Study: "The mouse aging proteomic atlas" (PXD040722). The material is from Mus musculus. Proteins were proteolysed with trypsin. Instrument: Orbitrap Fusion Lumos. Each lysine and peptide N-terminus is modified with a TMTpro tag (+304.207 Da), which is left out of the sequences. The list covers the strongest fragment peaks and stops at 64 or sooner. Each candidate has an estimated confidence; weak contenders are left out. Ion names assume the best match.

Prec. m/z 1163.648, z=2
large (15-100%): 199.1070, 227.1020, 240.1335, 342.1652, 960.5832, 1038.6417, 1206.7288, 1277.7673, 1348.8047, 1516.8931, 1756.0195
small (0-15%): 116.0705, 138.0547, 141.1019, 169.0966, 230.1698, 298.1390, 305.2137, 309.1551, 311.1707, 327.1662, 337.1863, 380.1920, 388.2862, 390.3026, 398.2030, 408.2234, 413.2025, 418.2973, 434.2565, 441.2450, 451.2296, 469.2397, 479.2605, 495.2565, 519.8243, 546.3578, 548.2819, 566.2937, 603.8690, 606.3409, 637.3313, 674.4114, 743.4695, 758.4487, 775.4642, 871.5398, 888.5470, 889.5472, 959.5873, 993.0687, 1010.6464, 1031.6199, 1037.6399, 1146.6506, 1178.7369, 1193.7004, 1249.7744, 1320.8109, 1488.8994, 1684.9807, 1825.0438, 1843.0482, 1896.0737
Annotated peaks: 116.0705 is y1, 141.1019 is int. PA-CO, 169.0966 is int. PA, 227.1020 is y2-H2O, 240.1335 is int. PAA, 298.1390 is int. APE, 305.2137 is whole tag, 311.1707 is int. PAAA, 327.1662 is int. PAAS, 337.1863 is int. APAP, 342.1652 is y3, 398.2030 is int. PAASA, 408.2234 is int. PAAAP, 413.2025 is y4, 434.2565 is b1, 469.2397 is int. PAASAA, 479.2605 is int. PAAAPA, 495.2565 is int. PAPAAS, 606.3409 is b3, 993.0687 is b16++, 1010.6464 is a4, 1038.6417 is b4, 1178.7369 is a6, 1206.7288 is b6, 1249.7744 is a7, 1277.7673 is b7, 1320.8109 is a8, 1348.8047 is b8, 1488.8994 is a10, 1516.8931 is b10, 1684.9807 is b12, 1756.0195 is b13, 1825.0438 is b14-H2O, 1843.0482 is b14, 1896.0737 is b15-H2O
Shortlist: {"ETAKPAAAPAPAASAAPEP": "99%"}
PTMs: only the fixed ones
Calculated mass: 2325.2826 Da
Bonds covered: 13 of 18
Source protein: Myosin, light polypeptide 4 (Myl4, D6RFU4)
Protein's organism: Mus musculus
Precursor neutral mass: 2325.281 Da
Termini: one end was not made by the enzyme
Order not fixed by the main ion series: T2-A3, P5-A6, P9-A10, P11-A12, P17-E18